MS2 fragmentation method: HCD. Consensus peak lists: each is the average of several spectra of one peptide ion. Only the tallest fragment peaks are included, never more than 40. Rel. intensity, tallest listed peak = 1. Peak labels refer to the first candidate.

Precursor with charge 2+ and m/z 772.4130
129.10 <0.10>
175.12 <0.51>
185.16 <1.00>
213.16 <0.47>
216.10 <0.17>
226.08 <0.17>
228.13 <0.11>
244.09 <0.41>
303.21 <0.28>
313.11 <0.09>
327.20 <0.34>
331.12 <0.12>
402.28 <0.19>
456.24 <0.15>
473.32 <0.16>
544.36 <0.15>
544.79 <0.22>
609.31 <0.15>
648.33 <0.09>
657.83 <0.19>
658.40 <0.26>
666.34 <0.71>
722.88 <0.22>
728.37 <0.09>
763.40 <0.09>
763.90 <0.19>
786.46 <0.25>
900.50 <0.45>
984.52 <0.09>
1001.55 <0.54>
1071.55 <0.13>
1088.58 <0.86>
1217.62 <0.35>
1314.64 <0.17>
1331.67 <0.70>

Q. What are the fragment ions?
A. 185.16 -> a2 | 1088.58 -> y10 | 666.34 -> y12^2+ | 1331.67 -> y12 | 1001.55 -> y9 | 175.12 -> y1 | 213.16 -> b2 | 900.50 -> y8 | 244.09 -> int. NE | 1217.62 -> y11 | 327.20 -> b3 | 303.21 -> y2 | 658.40 -> y6 | 786.46 -> y7 | 544.79 -> y10^2+ | 722.88 -> y13^2+ | 763.90 -> precursor-17^2+ | 657.83 -> y12-17^2+ | 402.28 -> y3 | 1314.64 -> y12-17 | 216.10 -> int. TN | 226.08 -> int. NE-18 | 473.32 -> y4 | 456.24 -> b4 | 609.31 -> y11^2+ | 544.36 -> y5 | 331.12 -> int. NES | 228.13 -> int. IN | 313.11 -> int. NES-18 | 984.52 -> y9-17

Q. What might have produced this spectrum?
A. VINESTNQNAAVKR
Probability: 99%
Other contenders: none in contention

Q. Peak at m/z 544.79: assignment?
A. The ion at m/z 544.79 is y10^2+, corresponding to the last 10 residues (STNQNAAVKR), charge 2+.

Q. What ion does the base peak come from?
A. Identity of m/z 185.16: a2 - the first 2 residues (VI), charge 1+, minus CO.

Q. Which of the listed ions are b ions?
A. b2, b3 and b4.